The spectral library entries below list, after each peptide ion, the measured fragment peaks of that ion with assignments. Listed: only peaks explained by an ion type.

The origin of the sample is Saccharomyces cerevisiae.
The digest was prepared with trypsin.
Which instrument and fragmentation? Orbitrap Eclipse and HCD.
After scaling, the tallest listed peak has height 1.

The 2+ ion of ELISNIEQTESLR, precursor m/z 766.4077
175.12 0.85 "y1"
215.14 0.64 "a2"
243.13 0.60 "b2"
862.43 0.96 "y7"
975.51 0.46 "y8"
1089.55 0.48 "y9"
1176.59 1.00 "y10"
Reliability: 99%

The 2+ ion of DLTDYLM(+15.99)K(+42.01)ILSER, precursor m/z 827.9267
136.08 0.35 "imm. Y"
175.12 0.56 "y1"
201.12 1.00 "a2"
229.12 0.56 "b2"
391.20 0.63 "y3"
431.23 0.21 "int(LM(+15.99)K(+42.01))"
504.28 0.59 "y4"
617.36 0.40 "y5"
787.47 0.58 "y6"
870.51 0.39 "y7-CH4SO"
934.50 0.53 "y7"
983.59 0.47 "y8-CH4SO"
1047.59 0.61 "y8"
1146.65 0.21 "y9-CH4SO"
1210.65 0.19 "y9"
1261.68 0.27 "y10-CH4SO"
1325.68 0.27 "y10"
Reliability: 99%